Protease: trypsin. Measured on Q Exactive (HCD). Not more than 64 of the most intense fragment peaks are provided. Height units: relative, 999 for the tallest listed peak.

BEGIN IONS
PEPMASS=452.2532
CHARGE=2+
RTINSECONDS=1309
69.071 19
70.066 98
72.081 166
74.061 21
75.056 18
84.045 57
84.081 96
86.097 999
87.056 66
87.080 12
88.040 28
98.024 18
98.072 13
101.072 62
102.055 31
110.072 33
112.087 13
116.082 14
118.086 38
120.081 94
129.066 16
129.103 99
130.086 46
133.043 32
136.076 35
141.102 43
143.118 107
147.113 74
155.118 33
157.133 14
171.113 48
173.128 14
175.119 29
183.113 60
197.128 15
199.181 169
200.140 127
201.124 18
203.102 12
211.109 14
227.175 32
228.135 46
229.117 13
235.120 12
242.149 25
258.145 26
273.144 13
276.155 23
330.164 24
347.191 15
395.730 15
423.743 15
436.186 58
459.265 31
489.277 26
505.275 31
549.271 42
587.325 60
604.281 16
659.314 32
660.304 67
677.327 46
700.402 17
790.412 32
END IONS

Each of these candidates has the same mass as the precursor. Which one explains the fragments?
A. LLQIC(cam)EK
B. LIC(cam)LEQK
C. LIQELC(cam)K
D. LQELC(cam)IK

A fits best.

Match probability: 99%
Peaks accounted for: 84.045 (immonium E-H2O), 84.081 (immonium K-NH3), 86.097 (immonium L/I), 101.072 (immonium Q), 102.055 (immonium E), 129.103 (y1-H2O), 130.086 (y1-NH3), 133.043 (immonium C(cam)), 147.113 (y1), 199.181 (a2), 227.175 (b2), 242.149 (int LQ), 258.145 (y2-H2O), 276.155 (y2), 330.164 (y5-H2O++), 436.186 (y3), 549.271 (y4), 659.314 (y5-H2O), 660.304 (y5-NH3), 677.327 (y5), 790.412 (y6)